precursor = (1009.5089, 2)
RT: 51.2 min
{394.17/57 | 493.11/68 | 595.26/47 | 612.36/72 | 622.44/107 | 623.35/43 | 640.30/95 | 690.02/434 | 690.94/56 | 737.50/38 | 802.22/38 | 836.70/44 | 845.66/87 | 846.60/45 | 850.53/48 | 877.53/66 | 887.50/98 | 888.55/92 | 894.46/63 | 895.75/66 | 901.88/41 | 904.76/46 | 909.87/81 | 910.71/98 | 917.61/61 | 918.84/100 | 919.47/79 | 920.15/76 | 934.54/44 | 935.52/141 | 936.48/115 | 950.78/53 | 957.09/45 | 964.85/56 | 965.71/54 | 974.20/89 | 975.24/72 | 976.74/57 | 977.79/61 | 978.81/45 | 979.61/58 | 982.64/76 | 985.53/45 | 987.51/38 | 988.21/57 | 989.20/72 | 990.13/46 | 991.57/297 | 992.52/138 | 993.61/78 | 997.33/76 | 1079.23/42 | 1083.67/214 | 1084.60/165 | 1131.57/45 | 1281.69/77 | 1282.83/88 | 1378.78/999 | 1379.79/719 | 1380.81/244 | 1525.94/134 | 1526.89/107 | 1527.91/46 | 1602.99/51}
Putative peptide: YTEVFPPTPVRPAFSFY
Assignment confidence: almost certain, 99%
Mods: none; Precursor mass error: +2.3 ppm; Bond coverage: 9 of 16; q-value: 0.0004; Specificity: one end was not made by the enzyme; Order taken from the database: Y1-T2, P7-T8, P9-V10, R11-F14, F16-Y17
Explained peaks: 1378.78 = y(12), 1379.79 = y(12) isotope, 690.02 = y(12)^2+, 1083.67 = y(9), 1084.60 = y(9) isotope, 935.52 = b(8), 1525.94 = y(13), 622.44 = b(5)-H2O, 1526.89 = y(13) isotope, 887.50 = y(7), 640.30 = b(5), 845.66 = b(15)^2+, 1281.69 = y(11), 612.36 = a(5), 877.53 = y(15)^2+, 917.61 = b(8)-H2O, 394.17 = b(3), 1602.99 = b(14), 1131.57 = b(10), 737.50 = b(6)

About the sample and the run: The origin of the sample is Homo sapiens. Digest: trypsin. MS2 resolution: low (0.5 m/z tolerance).